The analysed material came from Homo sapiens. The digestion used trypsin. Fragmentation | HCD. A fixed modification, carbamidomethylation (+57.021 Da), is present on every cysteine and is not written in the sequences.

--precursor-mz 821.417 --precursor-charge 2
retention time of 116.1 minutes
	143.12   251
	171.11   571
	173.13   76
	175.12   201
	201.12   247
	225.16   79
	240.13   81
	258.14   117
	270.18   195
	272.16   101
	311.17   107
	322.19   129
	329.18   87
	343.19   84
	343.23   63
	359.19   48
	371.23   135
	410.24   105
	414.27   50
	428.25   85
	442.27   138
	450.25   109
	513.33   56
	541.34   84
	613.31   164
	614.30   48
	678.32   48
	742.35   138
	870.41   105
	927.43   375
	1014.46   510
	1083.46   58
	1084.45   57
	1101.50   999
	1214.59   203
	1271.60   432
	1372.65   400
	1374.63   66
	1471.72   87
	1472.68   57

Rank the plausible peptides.
  AVVTGLSSGQEYQFR (confidence 0.99)

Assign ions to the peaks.
y9 1101.50 | b2 171.11 | y8 1014.46 | y11 1271.60 | y12 1372.65 | y7 927.43 | a2 143.12 | internal VT 201.12 | y10 1214.59 | y1 175.12 | b3 270.18 | y4 613.31 | y5 742.35 | b4 371.23 | y2 322.19 | internal VTG 258.14 | y3 450.25 | y6 870.41 | b5-H2O 410.24 | internal TGL 272.16 | y13 1471.72 | b5 428.25 | b6 541.34 | internal VTG-H2O 240.13 | internal VT-CO 173.13 | a4 343.23 | y12-NH3^2+ 678.32

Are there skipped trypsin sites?
It has none.

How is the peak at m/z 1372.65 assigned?
m/z 1372.65, ion y12, the last 12 residues (TGLSSGQEYQFR), charge 1+.